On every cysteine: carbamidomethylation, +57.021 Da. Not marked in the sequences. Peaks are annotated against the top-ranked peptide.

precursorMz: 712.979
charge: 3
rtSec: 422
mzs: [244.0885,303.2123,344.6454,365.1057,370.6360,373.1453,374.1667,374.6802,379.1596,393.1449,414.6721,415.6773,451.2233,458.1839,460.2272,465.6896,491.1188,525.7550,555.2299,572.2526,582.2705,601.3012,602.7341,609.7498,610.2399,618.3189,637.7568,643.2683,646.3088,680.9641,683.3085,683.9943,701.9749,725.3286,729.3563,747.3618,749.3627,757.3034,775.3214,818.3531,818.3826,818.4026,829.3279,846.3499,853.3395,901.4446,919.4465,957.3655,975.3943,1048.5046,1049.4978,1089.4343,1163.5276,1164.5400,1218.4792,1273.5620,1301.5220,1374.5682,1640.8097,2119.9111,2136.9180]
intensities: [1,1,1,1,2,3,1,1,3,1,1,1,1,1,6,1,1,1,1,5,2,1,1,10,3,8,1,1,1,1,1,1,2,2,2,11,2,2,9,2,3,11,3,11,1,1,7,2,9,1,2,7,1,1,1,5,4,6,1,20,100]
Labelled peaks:
- 303.21: y2 +KR
- 618.32: y5 +GEE
- 747.36: y6 +E
- 818.40: y7 +A
- 919.45: y8 +T
- 460.23: y8++
- 725.33: y13++
- 344.65: b5++
- 775.32: b6 +S
- 846.35: b7 +A
- 975.39: b8 +E
- 1089.43: b9 +N
- 1218.48: b10 +E
- 609.75: b10++
- 853.34: b15++
- 601.30: y5-NH3
- 729.36: y6-H2O
- 901.44: y8-H2O
- 451.22: y8-H2O++
- 1273.56: y11-H2O
- 757.30: b6-H2O
- 379.16: b6-H2O++
- 829.33: b7-NH3
- 414.67: b7-H2O++
- 1301.52: b11-H2O
- 818.35: a7
- 2136.92: parent
Match: (carb)-RMQNDSAENETAEGEEKR (0.80)

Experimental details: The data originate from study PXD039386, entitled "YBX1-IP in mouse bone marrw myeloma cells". The sample under study is from Mus musculus. Recorded for this sample: material: bone marrow myeloma cells; treatment: immunoprecipitation with anti-YBX1 antibody; extract: YBX1 immunoprecipitate, in-gel trypsin digest. Cleaved with trypsin. Mass spectrometer Q Exactive HF, fragmentation CID.